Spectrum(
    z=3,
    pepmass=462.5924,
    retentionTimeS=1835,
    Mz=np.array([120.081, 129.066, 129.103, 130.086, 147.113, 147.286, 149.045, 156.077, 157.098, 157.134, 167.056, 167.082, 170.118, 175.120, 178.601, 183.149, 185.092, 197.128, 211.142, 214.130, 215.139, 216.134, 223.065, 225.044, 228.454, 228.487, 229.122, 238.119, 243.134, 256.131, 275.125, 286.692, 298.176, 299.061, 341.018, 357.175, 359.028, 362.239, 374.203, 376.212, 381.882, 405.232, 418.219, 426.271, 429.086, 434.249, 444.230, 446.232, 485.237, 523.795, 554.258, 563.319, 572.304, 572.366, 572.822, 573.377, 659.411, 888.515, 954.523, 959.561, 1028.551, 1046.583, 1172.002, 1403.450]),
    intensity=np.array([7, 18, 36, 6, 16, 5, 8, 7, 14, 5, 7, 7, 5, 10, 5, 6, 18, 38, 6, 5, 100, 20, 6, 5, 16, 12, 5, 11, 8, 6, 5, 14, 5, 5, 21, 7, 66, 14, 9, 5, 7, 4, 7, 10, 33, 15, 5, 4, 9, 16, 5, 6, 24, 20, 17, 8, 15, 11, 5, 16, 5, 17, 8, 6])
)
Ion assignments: 147.113 [y(1) +K], 362.239 [y(3) +SK], 286.692 [y(5)^2+ +PI], 659.411 [y(6) +S], 888.515 [y(8) +TQ], 959.561 [y(9) +A], 1046.583 [y(10) +S], 523.795 [y(10)^2+], 381.882 [y(11)^3+ +P], 243.134 [b(2) +EI], 129.103 [y(1)-H2O], 130.086 [y(1)-NH3], 563.319 [y(11)-H2O^2+], 215.139 [a(2)], 238.119 [internal-PSA-H2O], 256.131 [internal-PSA], 298.176 [internal-IPS], 357.175 [internal-PSAT], 426.271 [internal-PISK], 485.237 [internal-PSATQ]
Putative peptide: EIPSATQSPISKK
Estimated confidence: very high
Alternatives: none
Formula: C60H104N16O21
Calculated monoisotopic mass: 1384.7562 Da
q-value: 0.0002
Source protein: Myb-binding protein 1A (MYBBP1A, Q9BQG0)
Position in protein: 1156-1168
Taxon: Homo sapiens
Residues the ladder does not order: E1-I2, T6-Q7, P9-I10, S11-K12

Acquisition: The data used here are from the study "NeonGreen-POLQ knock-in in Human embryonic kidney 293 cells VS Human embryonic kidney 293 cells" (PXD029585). The sample derives from Homo sapiens. Conditions of this sample: strain: HEK-293T; material: nuclear extract; extract: mNeonGreen-Trap immunoprecipitation. Digestion: trypsin. MS/MS on Orbitrap Exploris 480, fragmentation by HCD.